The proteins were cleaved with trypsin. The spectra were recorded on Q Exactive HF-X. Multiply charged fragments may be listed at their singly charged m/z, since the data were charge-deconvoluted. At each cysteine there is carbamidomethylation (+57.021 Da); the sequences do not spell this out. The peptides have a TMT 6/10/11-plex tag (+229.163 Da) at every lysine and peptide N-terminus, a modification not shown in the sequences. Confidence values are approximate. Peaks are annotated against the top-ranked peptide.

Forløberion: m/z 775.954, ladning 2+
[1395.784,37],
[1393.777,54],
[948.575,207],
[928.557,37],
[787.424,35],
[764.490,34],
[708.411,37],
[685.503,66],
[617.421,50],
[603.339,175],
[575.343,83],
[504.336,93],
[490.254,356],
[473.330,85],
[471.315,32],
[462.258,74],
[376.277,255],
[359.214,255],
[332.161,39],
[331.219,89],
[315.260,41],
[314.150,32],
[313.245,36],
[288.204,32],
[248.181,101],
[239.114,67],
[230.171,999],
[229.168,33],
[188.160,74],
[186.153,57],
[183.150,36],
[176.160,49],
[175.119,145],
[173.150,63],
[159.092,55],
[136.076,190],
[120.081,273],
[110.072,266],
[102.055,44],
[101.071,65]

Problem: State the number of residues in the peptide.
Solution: Peptide length = 9 residues.

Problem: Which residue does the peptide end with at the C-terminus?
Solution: Lysine [K].

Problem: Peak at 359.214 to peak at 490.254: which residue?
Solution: The spacing of 131.040 matches methionine (M), whose residue mass is 131.040.

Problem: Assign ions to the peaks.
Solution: 376.277 = y1 +K | 504.336 = y2 +Q | 617.421 = y3 +L | 764.490 = y4 +F | 948.575 = y6 +PS | 359.214 = b1 +E | 490.254 = b2 +M | 603.339 = b3 +L | 787.424 = b5 +PS | 331.219 = a1 | 462.258 = a2 | 575.343 = a3 | 314.150 = internal PSF-H2O | 332.161 = internal PSF | 101.071 = Imm-Q | 102.055 = Imm-E | 120.081 = Imm-F | 230.171 = cleaved tag

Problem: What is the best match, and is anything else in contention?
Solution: EMLPSFLQK (0.99)

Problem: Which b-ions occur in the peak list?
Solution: b1, b2, b3 and b5.

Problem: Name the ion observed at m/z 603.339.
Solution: m/z 603.339 is due to b3, that is, the first 3 residues (EML), charge 1+.